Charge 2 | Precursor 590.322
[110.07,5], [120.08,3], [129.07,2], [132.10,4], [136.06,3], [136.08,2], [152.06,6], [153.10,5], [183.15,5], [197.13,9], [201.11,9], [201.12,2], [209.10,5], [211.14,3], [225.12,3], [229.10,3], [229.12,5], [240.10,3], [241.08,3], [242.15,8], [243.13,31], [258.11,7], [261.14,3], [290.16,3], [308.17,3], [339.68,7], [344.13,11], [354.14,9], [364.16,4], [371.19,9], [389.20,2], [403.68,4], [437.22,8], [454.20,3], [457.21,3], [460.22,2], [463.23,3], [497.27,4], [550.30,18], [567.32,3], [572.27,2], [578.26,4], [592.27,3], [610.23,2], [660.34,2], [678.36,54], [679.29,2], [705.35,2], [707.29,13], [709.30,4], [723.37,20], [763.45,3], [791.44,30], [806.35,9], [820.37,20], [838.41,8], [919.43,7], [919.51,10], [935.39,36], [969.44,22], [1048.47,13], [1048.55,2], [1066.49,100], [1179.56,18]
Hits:
1) HAVEIQIQEL, probability 0.99
Mods: none | Molecular formula: C52H86N14O17 | Monoisotopic mass: 1178.6295 Da | Protein match: ATP-dependent DNA helicase Q1 (RECQL, P46063) | Position in protein: 19-28 | Protein's organism: Homo sapiens | Order not fixed by the main ion series: H1-A2
Labelled peaks:
Imm-H: 110.07
y1: 132.10
b2: 209.10
y2-H2O: 243.13
y2: 261.14
b3-H2O: 290.16
b3: 308.17
b6++: 339.68
y3-H2O: 371.19
y3: 389.20
b4: 437.22
b5: 550.30
b6-H2O: 660.34
b6: 678.36
a7: 763.45
b7: 791.44
b8: 919.51
b9: 1048.55
Likely interfering peptide: IPMDPEHVEL (2+, m/z 590.29): b2 211.14, b4 457.21, y4 497.27, y6 723.37, b7 820.37, y8 969.44, y9 1066.49

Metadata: The analysed material came from Homo sapiens. Experimental condition: material: primary tumor tissue (rectum); clinical group: rectum adenocarcinoma; extract: HLA class I peptides (W6/32 immunoprecipitation). The peptides were measured without protease digestion. Spectra from Orbitrap Ascend.